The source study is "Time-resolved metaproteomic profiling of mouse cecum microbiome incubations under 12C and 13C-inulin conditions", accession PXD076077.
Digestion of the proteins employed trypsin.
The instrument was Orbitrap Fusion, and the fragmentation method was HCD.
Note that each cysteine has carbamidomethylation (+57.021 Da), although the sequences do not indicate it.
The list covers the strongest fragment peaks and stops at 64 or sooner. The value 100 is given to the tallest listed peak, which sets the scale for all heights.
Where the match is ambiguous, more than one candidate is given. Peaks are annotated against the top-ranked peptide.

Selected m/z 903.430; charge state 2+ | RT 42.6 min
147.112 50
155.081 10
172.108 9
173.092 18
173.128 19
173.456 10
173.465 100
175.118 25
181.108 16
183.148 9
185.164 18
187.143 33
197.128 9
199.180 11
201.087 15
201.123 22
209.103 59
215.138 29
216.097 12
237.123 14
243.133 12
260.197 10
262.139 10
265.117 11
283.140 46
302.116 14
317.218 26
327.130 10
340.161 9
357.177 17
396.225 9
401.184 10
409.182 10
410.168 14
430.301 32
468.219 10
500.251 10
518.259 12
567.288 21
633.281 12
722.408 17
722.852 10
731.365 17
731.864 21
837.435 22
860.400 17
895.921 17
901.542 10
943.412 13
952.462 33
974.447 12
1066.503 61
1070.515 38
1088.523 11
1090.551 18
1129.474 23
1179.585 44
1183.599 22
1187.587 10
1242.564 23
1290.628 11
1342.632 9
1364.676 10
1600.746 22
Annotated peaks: y1 at 147.112 | a2 at 173.092 | b2 at 201.087 | y2 at 260.197 | internal-PGQ at 283.140 | y3 at 317.218 | b4-H2O at 327.130 | internal-GPGQ at 340.161 | internal-PGQI at 396.225 | y4 at 430.301 | y8-NH3 2+ at 468.219 | y6 at 722.408 | y13-NH3 2+ at 722.852 | y13 2+ at 731.365 | y13 2+ iso1 at 731.864 | y7 at 837.435 | y8 at 952.462 | y9 at 1066.503 | y10 at 1179.585 | y11-NH3 at 1290.628 | y12 at 1364.676
Best match: AESGPGQINN[+0.9840]DYELGIK (confidence 98%)
Bonds covered: 12 of 16 | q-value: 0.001 | Measured neutral mass: 1804.845 Da | Stretches of unproven order: A1-E2, S3-G4, G6-Q7, Y12-E13